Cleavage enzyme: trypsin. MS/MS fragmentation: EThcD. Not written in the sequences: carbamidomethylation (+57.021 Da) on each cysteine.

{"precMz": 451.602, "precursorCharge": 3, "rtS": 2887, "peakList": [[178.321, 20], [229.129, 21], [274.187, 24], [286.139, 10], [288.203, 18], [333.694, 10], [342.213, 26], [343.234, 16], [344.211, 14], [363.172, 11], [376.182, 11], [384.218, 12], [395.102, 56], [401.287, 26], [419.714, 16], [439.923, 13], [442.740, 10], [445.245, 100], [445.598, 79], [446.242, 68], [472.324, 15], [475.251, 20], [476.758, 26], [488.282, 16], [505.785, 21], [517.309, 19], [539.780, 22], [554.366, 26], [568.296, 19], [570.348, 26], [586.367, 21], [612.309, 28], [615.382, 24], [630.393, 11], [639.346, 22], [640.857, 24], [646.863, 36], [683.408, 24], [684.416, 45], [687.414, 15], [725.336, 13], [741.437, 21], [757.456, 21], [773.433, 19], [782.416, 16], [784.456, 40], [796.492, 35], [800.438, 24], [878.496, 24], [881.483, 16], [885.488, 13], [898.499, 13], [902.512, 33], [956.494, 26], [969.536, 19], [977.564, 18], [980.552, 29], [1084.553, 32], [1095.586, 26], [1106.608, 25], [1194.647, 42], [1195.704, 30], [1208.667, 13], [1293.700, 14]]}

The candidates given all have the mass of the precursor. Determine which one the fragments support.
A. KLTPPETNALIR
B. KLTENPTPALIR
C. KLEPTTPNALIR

A, namely KLTPPETNALIR.

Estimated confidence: 0.99
Interpreted peaks:
  288.203 y2+
  333.694 b6++
  343.234 b3+
  344.211 y6++
  384.218 b7++
  401.287 y3+
  445.598 prec-H2O+++
  472.324 y4+
  476.758 b9++
  505.785 y9++
  554.366 c5+
  570.348 z5+
  586.367 y5+
  683.408 c6+
  687.414 y6+
  784.456 c7+
  800.438 z7+
  898.499 c8+
  969.536 c9+
  1095.586 z10+
  1195.704 c11+
  1208.667 z11+